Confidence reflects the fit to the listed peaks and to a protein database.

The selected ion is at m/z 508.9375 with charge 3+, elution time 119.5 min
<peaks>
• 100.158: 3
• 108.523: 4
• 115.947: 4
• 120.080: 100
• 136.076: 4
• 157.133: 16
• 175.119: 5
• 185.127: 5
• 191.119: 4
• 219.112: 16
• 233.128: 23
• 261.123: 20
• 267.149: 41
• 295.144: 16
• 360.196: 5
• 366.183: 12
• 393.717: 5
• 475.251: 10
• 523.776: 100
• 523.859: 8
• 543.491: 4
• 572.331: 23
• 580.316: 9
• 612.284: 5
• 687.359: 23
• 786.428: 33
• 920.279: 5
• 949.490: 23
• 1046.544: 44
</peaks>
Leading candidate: FFALPYVDHFLR (very strong, 99%)
Formula: C77H105N17O16
Monoisotopic mass: 1523.7925 Da
Precursor mass error: -1.2 ppm
Matched intensity: 94%
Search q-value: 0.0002
Source protein: Large ribosomal subunit protein uL29m (MRPL47, Q9HD33)
Residues the ladder does not order: H9-L11
Fragment ions: {"120.080": "immonium F", "136.076": "immonium Y", "157.133": "int(AL-CO)", "175.119": "y1", "185.127": "int(AL)", "191.119": "int(FA-CO)", "219.112": "int(FA)", "233.128": "int(PY-CO)", "261.123": "int(PY)", "267.149": "a2", "295.144": "b2", "366.183": "b3", "393.717": "y6^2+", "475.251": "y7^2+", "523.776": "y8^2+", "572.331": "y4", "580.316": "y9^2+", "687.359": "y5", "786.428": "y6", "949.490": "y7", "1046.544": "y8"}

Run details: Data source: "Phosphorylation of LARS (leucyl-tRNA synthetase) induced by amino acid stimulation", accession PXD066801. The sample was sourced from Homo sapiens. The sample: strain: HEK293T; material: cells; genotype: overexpression of FLAG-tagged LARS; extract: anti-FLAG affinity purification, in-gel digest of LARS band. The proteins had been digested by trypsin. Acquisition instrument: Orbitrap Eclipse.